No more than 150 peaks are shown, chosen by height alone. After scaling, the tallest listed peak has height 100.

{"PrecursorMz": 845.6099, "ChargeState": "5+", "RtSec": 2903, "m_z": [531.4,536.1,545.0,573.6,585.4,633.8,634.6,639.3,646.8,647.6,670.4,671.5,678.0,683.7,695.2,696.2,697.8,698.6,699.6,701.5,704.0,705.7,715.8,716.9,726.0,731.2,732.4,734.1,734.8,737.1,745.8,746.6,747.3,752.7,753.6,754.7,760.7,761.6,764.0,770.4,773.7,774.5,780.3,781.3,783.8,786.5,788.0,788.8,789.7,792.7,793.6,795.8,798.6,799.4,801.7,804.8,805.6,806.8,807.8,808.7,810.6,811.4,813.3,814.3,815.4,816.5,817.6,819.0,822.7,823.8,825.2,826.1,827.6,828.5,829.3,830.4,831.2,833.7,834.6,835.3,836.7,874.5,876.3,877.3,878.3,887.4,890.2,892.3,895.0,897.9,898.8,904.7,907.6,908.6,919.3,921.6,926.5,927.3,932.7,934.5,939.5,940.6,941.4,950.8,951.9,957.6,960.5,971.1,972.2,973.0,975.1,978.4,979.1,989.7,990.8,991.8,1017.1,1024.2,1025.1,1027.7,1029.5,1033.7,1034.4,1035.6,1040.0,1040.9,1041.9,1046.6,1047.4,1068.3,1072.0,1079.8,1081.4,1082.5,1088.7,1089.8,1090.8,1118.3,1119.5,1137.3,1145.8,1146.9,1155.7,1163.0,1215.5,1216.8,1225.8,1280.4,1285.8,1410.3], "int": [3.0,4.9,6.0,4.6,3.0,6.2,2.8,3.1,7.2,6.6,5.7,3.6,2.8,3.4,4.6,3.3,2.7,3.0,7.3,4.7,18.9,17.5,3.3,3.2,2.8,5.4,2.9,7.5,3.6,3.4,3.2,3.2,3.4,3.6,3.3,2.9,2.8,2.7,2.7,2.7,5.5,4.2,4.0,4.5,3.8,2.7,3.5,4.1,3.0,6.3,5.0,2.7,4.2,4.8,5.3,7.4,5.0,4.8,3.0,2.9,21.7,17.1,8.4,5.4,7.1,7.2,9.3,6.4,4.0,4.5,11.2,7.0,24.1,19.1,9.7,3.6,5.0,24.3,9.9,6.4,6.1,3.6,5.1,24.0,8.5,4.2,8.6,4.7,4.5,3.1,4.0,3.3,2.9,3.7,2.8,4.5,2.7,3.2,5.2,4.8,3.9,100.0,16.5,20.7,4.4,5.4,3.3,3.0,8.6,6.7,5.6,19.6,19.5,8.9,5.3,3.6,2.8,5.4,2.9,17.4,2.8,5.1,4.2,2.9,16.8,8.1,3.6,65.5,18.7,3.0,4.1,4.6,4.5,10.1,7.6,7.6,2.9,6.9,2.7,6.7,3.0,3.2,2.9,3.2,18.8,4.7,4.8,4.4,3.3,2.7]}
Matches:
1) RLQSGQFGDVGFNPYEPAVDFFSGDVM(+15.99)IHPVTNRPADK (strong)
Modifications: oxidation on M27; Chemical formula: C189H279N51O58S; Theoretical neutral mass: 4223.0171 Da; Error: -0.9 ppm; Protein: Ribosome biogenesis protein BOP1 (BOP1, Q14137); Species: Homo sapiens; Observed mass: 4223.013 Da; Order taken from the database: R1-Q6, D9-V10, G11-F12, P14-E16, P17-F21, S23-K38
Identified fragments:
m/z 940.6: y25+++
m/z 1046.6: y28+++
m/z 833.7: y15++ or b15++
m/z 877.3: y16++
m/z 810.6: y22+++
m/z 950.8: y17++
m/z 978.4: y26+++
m/z 704.0: b13++
m/z 1215.5: y22++
m/z 817.6: b7
m/z 670.4: b6
m/z 874.5: b8

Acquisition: The origin of the sample is Homo sapiens. Experimental condition: strain: HEK293T; material: cells; treatment: bait: MALAT1-targeting guide RNA; method: CARPID proximity labelling, LC-MS/MS. Peptides were produced with trypsin as the protease. Fragment m/z values are accurate only to about 0.5.